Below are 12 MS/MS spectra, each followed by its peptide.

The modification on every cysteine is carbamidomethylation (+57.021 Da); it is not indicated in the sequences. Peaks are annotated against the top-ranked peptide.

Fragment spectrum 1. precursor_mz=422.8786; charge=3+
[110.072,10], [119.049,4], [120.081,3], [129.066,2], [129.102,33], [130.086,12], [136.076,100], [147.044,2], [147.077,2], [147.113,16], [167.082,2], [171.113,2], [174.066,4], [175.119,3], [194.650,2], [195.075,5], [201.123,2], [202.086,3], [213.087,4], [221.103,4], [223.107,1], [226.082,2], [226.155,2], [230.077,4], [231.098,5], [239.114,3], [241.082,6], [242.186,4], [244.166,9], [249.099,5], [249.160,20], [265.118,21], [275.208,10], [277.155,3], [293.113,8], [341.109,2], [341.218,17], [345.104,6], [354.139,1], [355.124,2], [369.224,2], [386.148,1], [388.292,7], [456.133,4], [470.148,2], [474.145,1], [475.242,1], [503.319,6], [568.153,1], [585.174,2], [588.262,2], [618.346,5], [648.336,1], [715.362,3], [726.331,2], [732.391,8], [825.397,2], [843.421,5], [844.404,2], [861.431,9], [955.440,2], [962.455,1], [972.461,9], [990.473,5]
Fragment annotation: 147.113: y(1) +K; 275.208: y(2) +K; 388.292: y(3) +L; 194.650: y(3)(2+); 503.319: y(4) +D; 618.346: y(5) +D; 732.391: y(6) +N; 861.431: y(7) +E; 990.473: y(8) +E; 277.155: b(2) +LY; 129.102: y(1)-H2O; 130.086: y(1)-NH3; 715.362: y(6)-NH3; 843.421: y(7)-H2O; 844.404: y(7)-NH3; 972.461: y(8)-H2O; 249.160: a(2); 230.077: internal ND; 242.186: internal LK; 265.118: internal YE-CO; 293.113: internal YE; 345.104: internal NDD; 474.145: internal ENDD; 136.076: Imm-Y
Potential peptides: {"LYEENDDLKK": "99%"}
Modifications: none
Share of listed intensity explained: 70%

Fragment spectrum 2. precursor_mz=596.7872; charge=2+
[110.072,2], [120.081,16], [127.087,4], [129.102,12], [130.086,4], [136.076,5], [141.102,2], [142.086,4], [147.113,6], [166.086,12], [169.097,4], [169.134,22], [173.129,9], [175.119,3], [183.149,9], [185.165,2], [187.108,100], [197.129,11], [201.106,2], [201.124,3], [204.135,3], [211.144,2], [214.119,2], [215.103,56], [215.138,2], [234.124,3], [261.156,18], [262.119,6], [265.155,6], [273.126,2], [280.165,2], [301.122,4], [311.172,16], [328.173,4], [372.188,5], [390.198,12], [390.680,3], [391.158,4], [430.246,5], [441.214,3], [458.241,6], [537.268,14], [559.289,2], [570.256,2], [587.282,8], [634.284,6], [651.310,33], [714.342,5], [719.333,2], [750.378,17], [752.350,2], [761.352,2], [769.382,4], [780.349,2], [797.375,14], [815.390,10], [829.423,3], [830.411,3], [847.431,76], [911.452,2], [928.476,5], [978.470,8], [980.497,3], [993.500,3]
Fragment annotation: 147.113: y(1) +K; 204.135: y(2) +G; 261.156: y(3) +G; 390.198: y(4) +E; 537.268: y(5) +F; 651.310: y(6) +N; 750.378: y(7) +V; 847.431: y(8) +P; 978.470: y(9) +M; 215.103: b(2) +DV; 129.102: y(1)-H2O; 130.086: y(1)-NH3; 372.188: y(4)-H2O; 634.284: y(6)-NH3; 829.423: y(8)-H2O; 830.411: y(8)-NH3; 187.108: a(2); 169.134: internal PV-CO; 197.129: internal PV; 214.119: internal VN; 234.124: internal NF-CO; 262.119: internal NF; 311.172: internal PVN; 458.241: internal PVNF; 587.282: internal PVNFE; 120.081: Imm-F
Potential peptides: {"DVMPVNFEGGK": "99%"}
Modifications: none
Share of listed intensity explained: 75%

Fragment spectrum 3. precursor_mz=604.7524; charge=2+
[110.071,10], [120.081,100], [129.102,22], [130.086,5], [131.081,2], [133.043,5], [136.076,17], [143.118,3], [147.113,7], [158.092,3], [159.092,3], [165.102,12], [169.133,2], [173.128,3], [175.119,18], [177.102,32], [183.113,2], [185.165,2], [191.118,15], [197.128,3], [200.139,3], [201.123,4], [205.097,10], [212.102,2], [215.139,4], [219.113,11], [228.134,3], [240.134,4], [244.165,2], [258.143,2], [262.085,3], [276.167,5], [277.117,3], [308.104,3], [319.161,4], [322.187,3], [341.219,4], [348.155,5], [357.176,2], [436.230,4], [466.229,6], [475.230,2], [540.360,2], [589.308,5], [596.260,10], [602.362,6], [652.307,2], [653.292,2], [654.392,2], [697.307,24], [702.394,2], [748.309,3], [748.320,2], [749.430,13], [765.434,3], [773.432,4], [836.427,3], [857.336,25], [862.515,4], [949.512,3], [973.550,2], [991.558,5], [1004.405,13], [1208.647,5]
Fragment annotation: 175.119: y(1) +R; 322.187: y(2) +F; 436.230: y(3) +N; 596.260: y(4) +C; 697.307: y(5) +T; 857.336: y(6) +C; 1004.405: y(7) +F; 205.097: b(2) +GF; 158.092: y(1)-NH3; 177.102: a(2); 262.085: internal CT; 308.104: internal FC; 120.081: Imm-F; 133.043: Imm-C(cam)
Potential peptides: {"GFFCTCNFR": "99%"}
Modifications: only the fixed ones
Share of listed intensity explained: 51%

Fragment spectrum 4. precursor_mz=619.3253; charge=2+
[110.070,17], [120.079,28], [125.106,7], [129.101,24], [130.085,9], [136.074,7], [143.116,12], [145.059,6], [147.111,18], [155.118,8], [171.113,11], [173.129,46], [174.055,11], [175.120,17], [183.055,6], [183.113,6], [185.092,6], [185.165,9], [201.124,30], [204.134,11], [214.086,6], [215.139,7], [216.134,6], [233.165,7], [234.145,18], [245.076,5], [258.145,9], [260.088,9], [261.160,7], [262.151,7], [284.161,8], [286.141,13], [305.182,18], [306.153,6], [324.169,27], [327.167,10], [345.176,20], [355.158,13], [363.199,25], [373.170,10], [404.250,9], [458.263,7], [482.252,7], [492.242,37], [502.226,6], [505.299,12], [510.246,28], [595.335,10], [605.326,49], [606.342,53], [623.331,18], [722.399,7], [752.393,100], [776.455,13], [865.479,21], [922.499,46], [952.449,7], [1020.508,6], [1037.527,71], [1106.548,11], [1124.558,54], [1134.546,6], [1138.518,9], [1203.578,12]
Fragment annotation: 175.120: y(1) +R; 262.151: y(2) +S; 363.199: y(3) +T; 492.242: y(4) +E; 605.326: y(5) +L; 752.393: y(6) +F; 865.479: y(7) +L; 922.499: y(8) +G; 1037.527: y(9) +D; 1124.558: y(10) +S; 201.124: b(2) +LS; 373.170: b(4) +DG; 1020.508: y(9)-NH3; 1106.548: y(10)-H2O; 183.113: b(2)-H2O; 355.158: b(4)-H2O; 173.129: a(2); 345.176: a(4); 171.113: internal GL; 233.165: internal LF-CO; 260.088: internal SDG; 261.160: internal LF; 286.141: internal DGL; 120.079: Imm-F
Potential peptides: {"LSDGLFLETSR": "99%"}
Modifications: none
Share of listed intensity explained: 58%

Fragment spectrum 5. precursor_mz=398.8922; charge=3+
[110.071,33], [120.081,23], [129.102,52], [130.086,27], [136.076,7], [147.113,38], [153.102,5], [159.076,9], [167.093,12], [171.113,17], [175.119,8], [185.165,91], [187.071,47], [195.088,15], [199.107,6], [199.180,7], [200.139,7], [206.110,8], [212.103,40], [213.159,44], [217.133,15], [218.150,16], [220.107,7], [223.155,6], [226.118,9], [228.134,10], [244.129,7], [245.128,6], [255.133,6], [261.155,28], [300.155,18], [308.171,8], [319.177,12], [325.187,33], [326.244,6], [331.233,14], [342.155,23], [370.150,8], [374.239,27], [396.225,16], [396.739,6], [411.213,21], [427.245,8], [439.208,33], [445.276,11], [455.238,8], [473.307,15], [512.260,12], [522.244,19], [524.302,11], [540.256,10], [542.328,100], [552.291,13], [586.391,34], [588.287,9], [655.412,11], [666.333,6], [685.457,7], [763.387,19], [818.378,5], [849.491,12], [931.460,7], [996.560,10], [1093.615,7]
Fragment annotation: 147.113: y(1) +K; 218.150: y(2) +A; 331.233: y(3) +L; 445.276: y(4) +N; 542.328: y(5) +P; 655.412: y(6) +I; 396.739: y(7)(2+) +H; 849.491: y(8) +G; 996.560: y(9) +F; 1093.615: y(10) +P; 199.107: b(2) +TP; 540.256: b(5) +FGH; 129.102: y(1)-H2O; 130.086: y(1)-NH3; 200.139: y(2)-H2O; 522.244: b(5)-H2O; 171.113: a(2); 512.260: a(5); 308.171: internal GHI; 325.187: internal IPN; 342.155: internal FGH; 396.225: internal PNLA; 439.208: internal PFGH; 455.238: internal FGHI; 552.291: internal PFGHI; 110.071: Imm-H; 120.081: Imm-F
Potential peptides: {"TPFGHIPNLAK": "99%"}
Modifications: none
Share of listed intensity explained: 49%

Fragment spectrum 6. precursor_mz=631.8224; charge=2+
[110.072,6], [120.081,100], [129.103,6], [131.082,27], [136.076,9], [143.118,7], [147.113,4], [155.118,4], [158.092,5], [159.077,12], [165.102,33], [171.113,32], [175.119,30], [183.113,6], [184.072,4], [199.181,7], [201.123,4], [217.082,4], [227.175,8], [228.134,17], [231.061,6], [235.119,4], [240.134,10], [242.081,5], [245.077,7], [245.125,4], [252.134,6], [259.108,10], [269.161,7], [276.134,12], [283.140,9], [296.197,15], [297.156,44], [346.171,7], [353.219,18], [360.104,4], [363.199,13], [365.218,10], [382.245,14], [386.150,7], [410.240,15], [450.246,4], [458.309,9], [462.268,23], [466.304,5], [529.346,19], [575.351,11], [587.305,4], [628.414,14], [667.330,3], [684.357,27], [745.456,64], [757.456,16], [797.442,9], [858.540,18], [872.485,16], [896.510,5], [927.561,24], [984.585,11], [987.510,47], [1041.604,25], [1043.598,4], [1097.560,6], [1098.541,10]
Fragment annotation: 175.119: y(1) +R; 458.309: y(4) +GLL; 529.346: y(5) +A; 628.414: y(6) +V; 757.456: y(7) +E; 872.485: y(8) +D; 987.510: y(9) +D; 276.134: b(2) +FQ; 158.092: y(1)-NH3; 1097.560: y(10)-H2O; 1098.541: y(10)-NH3; 259.108: b(2)-NH3; 228.134: internal VAG; 360.104: internal DDE; 120.081: Imm-F
Potential peptides: {"FQDDEVAGLLR": "99%"}
Modifications: none
Share of listed intensity explained: 34%

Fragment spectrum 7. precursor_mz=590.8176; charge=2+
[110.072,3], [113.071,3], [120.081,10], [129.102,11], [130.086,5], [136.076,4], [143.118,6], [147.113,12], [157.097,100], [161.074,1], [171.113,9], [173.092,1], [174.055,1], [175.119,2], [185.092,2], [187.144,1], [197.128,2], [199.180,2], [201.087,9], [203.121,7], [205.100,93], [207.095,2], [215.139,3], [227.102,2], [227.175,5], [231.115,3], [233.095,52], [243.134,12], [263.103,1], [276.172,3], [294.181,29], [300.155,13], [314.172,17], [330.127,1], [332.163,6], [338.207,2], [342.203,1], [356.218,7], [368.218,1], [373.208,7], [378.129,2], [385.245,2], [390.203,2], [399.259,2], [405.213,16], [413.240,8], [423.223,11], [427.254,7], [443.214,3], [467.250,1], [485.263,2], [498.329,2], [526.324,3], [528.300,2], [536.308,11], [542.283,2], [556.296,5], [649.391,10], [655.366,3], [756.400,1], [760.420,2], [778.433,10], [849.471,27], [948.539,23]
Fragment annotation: 147.113: y(1) +K; 294.181: y(2) +F; 423.223: y(3) +E; 536.308: y(4) +L; 649.391: y(5) +L; 778.433: y(6) +E; 849.471: y(7) +A; 948.539: y(8) +V; 233.095: b(2) +TM; 332.163: b(3) +V; 129.102: y(1)-H2O; 130.086: y(1)-NH3; 276.172: y(2)-H2O; 405.213: y(3)-H2O; 760.420: y(6)-H2O; 205.100: a(2); 143.118: internal VA-CO; 171.113: internal VA; 173.092: internal AE-CO; 199.180: internal LL-CO; 201.087: internal AE; 203.121: internal MV-CO; 215.139: internal EL-CO; 227.175: internal LL; 231.115: internal MV; 243.134: internal EL; 300.155: internal VAE; 314.172: internal AEL; 338.207: internal ELL-H2O; 356.218: internal ELL; 390.203: internal LEF; 413.240: internal VAEL; 427.254: internal AELL; 485.263: internal ELLE; 120.081: Imm-F
Potential peptides: {"TMVAELLEFK": "99%"}
Modifications: none
Share of listed intensity explained: 73%

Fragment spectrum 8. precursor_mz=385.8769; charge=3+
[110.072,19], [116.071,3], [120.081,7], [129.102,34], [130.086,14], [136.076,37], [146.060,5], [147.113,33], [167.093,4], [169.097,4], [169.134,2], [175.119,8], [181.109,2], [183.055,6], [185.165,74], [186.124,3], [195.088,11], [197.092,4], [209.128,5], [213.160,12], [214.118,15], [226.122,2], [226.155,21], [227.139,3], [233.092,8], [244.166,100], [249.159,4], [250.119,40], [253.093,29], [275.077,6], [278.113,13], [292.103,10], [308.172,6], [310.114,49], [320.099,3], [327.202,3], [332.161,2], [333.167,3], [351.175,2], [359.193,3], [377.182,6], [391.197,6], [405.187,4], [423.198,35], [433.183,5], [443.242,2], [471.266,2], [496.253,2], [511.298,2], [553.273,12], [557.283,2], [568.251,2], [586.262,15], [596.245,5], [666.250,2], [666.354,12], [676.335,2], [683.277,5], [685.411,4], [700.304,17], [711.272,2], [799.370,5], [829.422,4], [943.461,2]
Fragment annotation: 147.113: y(1) +K; 244.166: y(2) +P; 359.193: y(3) +D; 496.253: y(4) +H; 553.273: y(5) +G; 666.354: y(6) +L; 829.422: y(7) +Y; 943.461: y(8) +N; 213.160: b(2) +LV; 327.202: b(3) +N; 129.102: y(1)-H2O; 130.086: y(1)-NH3; 226.155: y(2)-H2O; 227.139: y(2)-NH3; 185.165: a(2); 167.093: internal GH-CO; 186.124: internal VN-CO; 195.088: internal GH; 214.118: internal VN; 250.119: internal NY-CO; 253.093: internal HD; 278.113: internal NY; 308.172: internal LGH; 310.114: internal GHD; 377.182: internal VNY; 391.197: internal NYL; 423.198: internal LGHD; 110.072: Imm-H; 136.076: Imm-Y
Potential peptides: {"LVNYLGHDPK": "99%"}
Modifications: none
Share of listed intensity explained: 79%

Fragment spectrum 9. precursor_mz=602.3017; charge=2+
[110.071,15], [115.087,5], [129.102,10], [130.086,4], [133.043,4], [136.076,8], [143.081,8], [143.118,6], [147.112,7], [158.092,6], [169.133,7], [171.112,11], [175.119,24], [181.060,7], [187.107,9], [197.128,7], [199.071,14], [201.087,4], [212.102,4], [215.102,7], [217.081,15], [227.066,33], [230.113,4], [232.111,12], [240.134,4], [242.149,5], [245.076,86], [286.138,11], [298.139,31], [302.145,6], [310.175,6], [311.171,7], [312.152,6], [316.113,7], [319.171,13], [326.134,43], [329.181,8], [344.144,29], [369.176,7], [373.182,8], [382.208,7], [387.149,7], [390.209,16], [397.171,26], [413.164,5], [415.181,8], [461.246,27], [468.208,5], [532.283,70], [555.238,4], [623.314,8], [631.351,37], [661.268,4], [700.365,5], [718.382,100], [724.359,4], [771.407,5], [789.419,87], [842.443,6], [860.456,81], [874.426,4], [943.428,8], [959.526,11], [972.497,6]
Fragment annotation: 175.119: y(1) +R; 319.171: y(3) +GS; 390.209: y(4) +A; 461.246: y(5) +A; 532.283: y(6) +A; 631.351: y(7) +V; 718.382: y(8) +S; 789.419: y(9) +A; 860.456: y(10) +A; 959.526: y(11) +V; 245.076: b(2) +ED; 344.144: b(3) +V; 415.181: b(4) +A; 158.092: y(1)-NH3; 302.145: y(3)-NH3; 373.182: y(4)-NH3; 700.365: y(8)-H2O; 771.407: y(9)-H2O; 842.443: y(10)-H2O; 227.066: b(2)-H2O; 326.134: b(3)-H2O; 397.171: b(4)-H2O; 468.208: b(5)-H2O; 555.238: b(6)-H2O; 217.081: a(2); 115.087: internal AA-CO; 143.081: internal AA; 143.118: internal VA-CO; 171.112: internal VA; 187.107: internal SV; 212.102: internal AAS-H2O; 215.102: internal DV; 230.113: internal AAS; 242.149: internal VAA; 286.138: internal DVA; 329.181: internal VAAS
Potential peptides: {"EDVAASVAAAGSR": "99%"}
Modifications: none
Share of listed intensity explained: 79%

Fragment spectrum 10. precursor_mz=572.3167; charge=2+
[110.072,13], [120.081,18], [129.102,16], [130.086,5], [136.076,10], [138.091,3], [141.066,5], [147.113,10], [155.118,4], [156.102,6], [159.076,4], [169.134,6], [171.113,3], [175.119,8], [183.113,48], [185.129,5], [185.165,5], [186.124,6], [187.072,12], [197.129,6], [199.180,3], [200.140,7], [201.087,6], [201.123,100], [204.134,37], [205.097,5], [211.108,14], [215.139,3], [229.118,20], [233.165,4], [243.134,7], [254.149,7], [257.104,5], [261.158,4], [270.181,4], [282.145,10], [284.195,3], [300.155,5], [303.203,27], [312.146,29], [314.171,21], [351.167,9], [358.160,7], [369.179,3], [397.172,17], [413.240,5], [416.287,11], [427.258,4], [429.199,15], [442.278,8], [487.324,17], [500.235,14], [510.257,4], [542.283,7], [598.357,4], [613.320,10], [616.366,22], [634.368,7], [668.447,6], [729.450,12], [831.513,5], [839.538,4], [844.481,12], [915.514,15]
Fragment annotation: 147.113: y(1) +K; 204.134: y(2) +G; 303.203: y(3) +V; 416.287: y(4) +L; 487.324: y(5) +A; 616.366: y(6) +E; 729.450: y(7) +I; 844.481: y(8) +D; 915.514: y(9) +A; 229.118: b(2) +EV; 300.155: b(3) +A; 129.102: y(1)-H2O; 130.086: y(1)-NH3; 186.124: y(2)-H2O; 598.357: y(6)-H2O; 211.108: b(2)-H2O; 282.145: b(3)-H2O; 397.172: b(4)-H2O; 510.257: b(5)-H2O; 201.123: a(2); 159.076: internal AD-CO; 171.113: internal VA; 185.129: internal AL; 187.072: internal AD; 201.087: internal EA; 215.139: internal IE-CO; 243.134: internal IE; 270.181: internal LVG; 284.195: internal ALV; 314.171: internal IEA; 358.160: internal DIE; 413.240: internal EALV; 427.258: internal IEAL; 429.199: internal ADIE
Potential peptides: {"EVADIEALVGK": "99%"}
Modifications: none
Share of listed intensity explained: 63%

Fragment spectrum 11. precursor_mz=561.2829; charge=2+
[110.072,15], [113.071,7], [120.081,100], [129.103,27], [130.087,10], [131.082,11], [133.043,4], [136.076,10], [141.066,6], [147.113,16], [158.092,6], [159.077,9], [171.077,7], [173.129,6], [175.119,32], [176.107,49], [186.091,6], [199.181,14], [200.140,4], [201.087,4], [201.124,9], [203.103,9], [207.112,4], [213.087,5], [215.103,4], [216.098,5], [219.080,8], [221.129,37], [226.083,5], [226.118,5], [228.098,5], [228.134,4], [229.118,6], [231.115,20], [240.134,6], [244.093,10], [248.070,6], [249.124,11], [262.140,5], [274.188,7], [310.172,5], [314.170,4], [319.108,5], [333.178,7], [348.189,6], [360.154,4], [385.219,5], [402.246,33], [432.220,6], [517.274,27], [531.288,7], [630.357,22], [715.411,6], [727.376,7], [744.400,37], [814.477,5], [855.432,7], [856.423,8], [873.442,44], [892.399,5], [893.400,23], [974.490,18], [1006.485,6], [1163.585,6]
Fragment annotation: 175.119: y(1) +R; 274.188: y(2) +V; 402.246: y(3) +Q; 517.274: y(4) +D; 630.357: y(5) +L; 744.400: y(6) +N; 873.442: y(7) +E; 974.490: y(8) +T; 249.124: b(2) +FT; 158.092: y(1)-NH3; 385.219: y(3)-NH3; 727.376: y(6)-NH3; 855.432: y(7)-H2O; 856.423: y(7)-NH3; 231.115: b(2)-H2O; 360.154: b(3)-H2O; 221.129: a(2); 200.140: internal NL-CO; 201.124: internal LD-CO; 216.098: internal EN-CO; 226.083: internal EN-H2O; 228.134: internal NL; 229.118: internal LD; 244.093: internal EN; 120.081: Imm-F
Potential peptides: {"FTENLDQVR": "99%"}
Modifications: none
Share of listed intensity explained: 57%

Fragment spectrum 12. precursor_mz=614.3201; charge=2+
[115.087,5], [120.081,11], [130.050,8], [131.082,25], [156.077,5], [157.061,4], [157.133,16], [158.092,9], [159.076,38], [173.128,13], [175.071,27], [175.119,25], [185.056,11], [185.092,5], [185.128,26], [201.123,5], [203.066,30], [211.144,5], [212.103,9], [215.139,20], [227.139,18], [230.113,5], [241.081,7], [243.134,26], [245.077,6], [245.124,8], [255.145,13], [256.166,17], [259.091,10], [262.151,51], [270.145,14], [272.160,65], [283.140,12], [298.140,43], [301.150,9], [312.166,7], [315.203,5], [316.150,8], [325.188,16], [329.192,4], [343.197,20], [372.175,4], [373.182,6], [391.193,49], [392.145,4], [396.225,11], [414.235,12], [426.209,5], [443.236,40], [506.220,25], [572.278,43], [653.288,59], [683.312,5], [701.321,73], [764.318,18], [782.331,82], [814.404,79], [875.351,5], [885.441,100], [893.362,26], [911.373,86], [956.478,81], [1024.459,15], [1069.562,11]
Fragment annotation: 175.119: y(1) +R; 329.192: y(3) +GP; 443.236: y(5) +GG; 572.278: y(6) +E; 701.321: y(7) +E; 814.404: y(8) +L; 885.441: y(9) +A; 1069.562: y(11) +LA; 159.076: b(2) +SA; 272.160: b(3) +L; 343.197: b(4) +A; 414.235: b(5) +A; 158.092: y(1)-NH3; 255.145: y(2)-NH3; 312.166: y(3)-NH3; 426.209: y(5)-NH3; 683.312: y(7)-H2O; 325.188: b(4)-H2O; 396.225: b(5)-H2O; 131.082: a(2); 315.203: a(4); 157.133: internal AL-CO; 185.128: internal AL; 212.103: internal GGP; 215.139: internal LE-CO; 241.081: internal EE-H2O; 243.134: internal LE; 256.166: internal ALA; 259.091: internal EE; 372.175: internal LEE
Potential peptides: {"SALAALEEGGGPR": "99%"}
Modifications: none
Share of listed intensity explained: 49%

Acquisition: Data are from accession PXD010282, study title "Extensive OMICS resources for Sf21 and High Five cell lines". Species in the dataset: Spodoptera frugiperda and Trichoplusia ni. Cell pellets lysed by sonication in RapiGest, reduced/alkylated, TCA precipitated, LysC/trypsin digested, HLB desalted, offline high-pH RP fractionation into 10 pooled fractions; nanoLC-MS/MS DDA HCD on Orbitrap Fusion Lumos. Peptides were produced with trypsin as the protease. These are deconvoluted peaks, so an ion of higher charge, the precursor included, can appear at its 1+ m/z.